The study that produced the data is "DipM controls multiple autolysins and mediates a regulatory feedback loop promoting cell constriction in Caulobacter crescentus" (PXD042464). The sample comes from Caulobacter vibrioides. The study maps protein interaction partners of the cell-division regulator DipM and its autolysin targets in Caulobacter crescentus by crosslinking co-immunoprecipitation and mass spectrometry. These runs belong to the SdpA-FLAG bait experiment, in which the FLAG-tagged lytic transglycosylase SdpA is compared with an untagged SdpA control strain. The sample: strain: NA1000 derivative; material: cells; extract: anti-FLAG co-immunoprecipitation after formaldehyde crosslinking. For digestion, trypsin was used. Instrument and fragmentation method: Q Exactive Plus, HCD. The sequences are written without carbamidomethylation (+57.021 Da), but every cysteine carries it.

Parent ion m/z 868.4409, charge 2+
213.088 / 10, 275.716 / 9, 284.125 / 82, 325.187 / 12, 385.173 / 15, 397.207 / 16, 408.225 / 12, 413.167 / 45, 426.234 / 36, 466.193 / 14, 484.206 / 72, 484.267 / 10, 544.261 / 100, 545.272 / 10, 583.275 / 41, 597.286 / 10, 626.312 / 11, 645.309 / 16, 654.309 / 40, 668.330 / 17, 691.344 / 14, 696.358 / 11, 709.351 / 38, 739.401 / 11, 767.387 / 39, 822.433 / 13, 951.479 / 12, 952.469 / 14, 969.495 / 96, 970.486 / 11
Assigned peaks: 544.26 y(5), 645.31 y(6), 969.50 y(9), 397.21 b(4), 597.29 b(6), 668.33 b(7), 767.39 b(8), 951.48 y(9)-H2O, 952.47 y(9)-NH3, 739.40 a(8), 284.13 int. APD, 325.19 int. PLN, 385.17 int. TPAD, 413.17 int. PDAE, 426.23 int. PLNT, 484.21 int. PDAEA, 583.28 int. PDAEAV
What it could be: {"IAPDAEAVPLNTPADLE": "90%"}
Mods: none; Chemical formula: C76H122N18O28; Matched intensity: 76%; Backbone bonds with an ion: 6 of 16; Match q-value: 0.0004; Organism: Caulobacter vibrioides; Neutral mass: 1734.867 Da; Cleavage: one end was not made by the enzyme; Order not shown by the fragments: I1-D4, A5-E6, P9-N11, P13-E17